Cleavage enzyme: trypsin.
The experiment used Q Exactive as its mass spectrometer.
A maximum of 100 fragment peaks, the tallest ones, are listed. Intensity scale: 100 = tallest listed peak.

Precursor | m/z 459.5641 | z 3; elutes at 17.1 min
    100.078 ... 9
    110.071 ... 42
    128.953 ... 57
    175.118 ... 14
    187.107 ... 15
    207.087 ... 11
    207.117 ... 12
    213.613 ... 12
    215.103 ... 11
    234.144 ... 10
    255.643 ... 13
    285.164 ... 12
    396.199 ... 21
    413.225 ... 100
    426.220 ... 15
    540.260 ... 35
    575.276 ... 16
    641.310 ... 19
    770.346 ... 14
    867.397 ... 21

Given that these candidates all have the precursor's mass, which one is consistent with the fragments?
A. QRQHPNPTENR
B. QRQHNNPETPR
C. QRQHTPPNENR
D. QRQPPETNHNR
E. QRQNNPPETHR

Option D: QRQPPETNHNR.

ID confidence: very high, 99%
Ion assignments: Imm-H (110.07), y1 (175.12), b3++ (207.12), y3++ (213.61), b4++ (255.64), b2 (285.16), b3-NH3 (396.20), b3 (413.23), y3 (426.22), y4 (540.26), y5 (641.31), y6 (770.35), y7 (867.40)